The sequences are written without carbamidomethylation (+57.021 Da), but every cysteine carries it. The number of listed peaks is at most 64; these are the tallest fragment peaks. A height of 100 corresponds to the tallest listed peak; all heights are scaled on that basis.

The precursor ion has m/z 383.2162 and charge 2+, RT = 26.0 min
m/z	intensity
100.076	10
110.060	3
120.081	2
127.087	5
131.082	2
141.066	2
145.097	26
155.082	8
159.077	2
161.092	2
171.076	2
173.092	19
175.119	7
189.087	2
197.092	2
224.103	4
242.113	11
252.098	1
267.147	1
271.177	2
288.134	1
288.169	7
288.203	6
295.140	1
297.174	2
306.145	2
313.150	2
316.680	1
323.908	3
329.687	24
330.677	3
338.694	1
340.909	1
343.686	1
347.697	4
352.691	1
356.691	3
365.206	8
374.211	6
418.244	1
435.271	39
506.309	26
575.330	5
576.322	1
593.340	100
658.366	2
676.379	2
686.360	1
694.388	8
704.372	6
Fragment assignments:
mz,ion
120.081,F immonium
131.082,internal-SA-CO
141.066,internal-SA-H2O
145.097,a2
155.082,b2-H2O
159.077,internal-SA
161.092,internal-TS-CO
171.076,internal-TS-H2O
173.092,b2
175.119,y1
189.087,internal-TS
242.113,b3-H2O
271.177,y2-NH3
288.134,internal-SAF-H2O
288.169,y5-H2O++
288.203,y2
297.174,y5++
306.145,internal-SAF
313.150,b4-H2O
338.694,y6-H2O++
347.697,y6++
374.211,parent-H2O++
418.244,y3-NH3
435.271,y3
506.309,y4
575.330,y5-H2O
593.340,y5
676.379,y6-H2O
694.388,y6
Possible peptides:
* ATSAFLR | high
Molecular formula: C34H56N10O10
Mass error: -0.3 ppm
Share of listed intensity explained: 78%
Bond coverage: 6 of 6
Order not shown by the fragments: none

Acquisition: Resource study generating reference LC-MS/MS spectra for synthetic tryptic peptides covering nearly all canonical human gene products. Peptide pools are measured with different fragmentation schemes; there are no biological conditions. The sample: run type: standard. The peptide ions were fragmented by HCD. These are synthetic peptides, not a digest.